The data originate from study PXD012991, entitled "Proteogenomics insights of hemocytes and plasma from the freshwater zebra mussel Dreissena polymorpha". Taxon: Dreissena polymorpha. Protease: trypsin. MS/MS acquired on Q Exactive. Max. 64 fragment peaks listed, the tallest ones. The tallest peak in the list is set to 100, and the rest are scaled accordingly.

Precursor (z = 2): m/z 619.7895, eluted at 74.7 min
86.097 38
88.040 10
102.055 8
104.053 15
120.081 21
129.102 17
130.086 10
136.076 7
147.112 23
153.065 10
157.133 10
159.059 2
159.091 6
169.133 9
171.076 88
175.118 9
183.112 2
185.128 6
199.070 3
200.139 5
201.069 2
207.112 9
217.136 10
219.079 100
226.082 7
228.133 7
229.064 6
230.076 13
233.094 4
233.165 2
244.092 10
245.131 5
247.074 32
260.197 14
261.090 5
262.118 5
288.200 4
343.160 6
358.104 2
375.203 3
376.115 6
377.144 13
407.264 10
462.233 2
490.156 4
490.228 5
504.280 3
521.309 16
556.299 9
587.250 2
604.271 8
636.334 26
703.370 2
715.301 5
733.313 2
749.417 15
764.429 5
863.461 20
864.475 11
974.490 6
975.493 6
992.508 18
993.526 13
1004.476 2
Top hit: DMENIDNFLK
Probability: 0.99
Modified residues: none | Calculated mass: 1237.5649 Da | Matched intensity: 67% | Backbone bonds with an ion: 8 of 9 | Protein match: Transgelin (DPMN_103316, A0A9D4H5V8) | Protein's organism: Dreissena polymorpha | Neutral mass: 1237.564 Da | Stretches of unproven order: D1-M2
Fragment annotation:
147.112  y(1)
260.197  y(2)
407.264  y(3)
521.309  y(4)
636.334  y(5)
749.417  y(6)
863.461  y(7)
992.508  y(8)
247.074  b(2)
376.115  b(3)
490.156  b(4)
129.102  y(1)-H2O
130.086  y(1)-NH3
504.280  y(4)-NH3
974.490  y(8)-H2O
229.064  b(2)-H2O
358.104  b(3)-H2O
88.040  a(1)
219.079  a(2)
200.139  int(NI-CO)
226.082  int(EN-H2O)
228.133  int(NI)
230.076  int(DN)
233.094  int(ME-CO)
244.092  int(EN)
261.090  int(ME)
262.118  int(NF)
343.160  int(NID)
375.203  int(NFL)
377.144  int(DNF)
490.228  int(IDNF)
86.097  L/I immonium
102.055  E immonium
104.053  M immonium
120.081  F immonium
975.493  y(8)-H2O M+1